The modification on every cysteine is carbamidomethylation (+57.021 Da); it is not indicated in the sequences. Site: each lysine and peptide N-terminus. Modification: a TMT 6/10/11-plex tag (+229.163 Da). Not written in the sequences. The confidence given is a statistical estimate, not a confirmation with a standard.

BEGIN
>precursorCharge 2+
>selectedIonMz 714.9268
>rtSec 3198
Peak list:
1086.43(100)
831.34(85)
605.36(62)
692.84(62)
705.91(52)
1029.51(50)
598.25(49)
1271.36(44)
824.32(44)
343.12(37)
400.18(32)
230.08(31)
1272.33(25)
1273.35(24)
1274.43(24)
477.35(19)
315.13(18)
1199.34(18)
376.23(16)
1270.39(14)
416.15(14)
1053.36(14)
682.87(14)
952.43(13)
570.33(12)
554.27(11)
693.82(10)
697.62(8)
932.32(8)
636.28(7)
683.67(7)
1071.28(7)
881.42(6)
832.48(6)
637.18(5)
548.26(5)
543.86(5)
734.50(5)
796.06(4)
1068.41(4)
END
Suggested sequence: LGPTPEGATK (near certain)
PTMs: only the fixed ones
Chemical formula: C58[13C]8H111N13[15N]2O19
Calculated monoisotopic mass: 1427.8390 Da
Matched intensity: 68%
Cleavages seen: 9 of 9
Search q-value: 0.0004
Termini: one end was not made by the enzyme
Ion assignments: 315.13 [a1], 343.12 [b1], 376.23 [y1], 400.18 [b2], 416.15 [y6^2], 477.35 [y2], 543.86 [y9^2], 548.26 [y3], 570.33 [a4], 598.25 [b4], 605.36 [y4], 705.91 [prec-H2O^2], 734.50 [y5], 824.32 [b6], 831.34 [y6], 832.48 [y6 13C], 881.42 [b7], 932.32 [y7], 952.43 [b8], 1029.51 [y8], 1053.36 [b9], 1068.41 [y9-H2O], 1086.43 [y9]

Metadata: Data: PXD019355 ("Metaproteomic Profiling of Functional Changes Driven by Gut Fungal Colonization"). Sample: Mus musculus. Recorded for this sample: material: jejunal tissue. The proteins underwent trypsin digestion. Acquisition: CID on Orbitrap Fusion Lumos. MS2 resolution: low (0.5 m/z tolerance).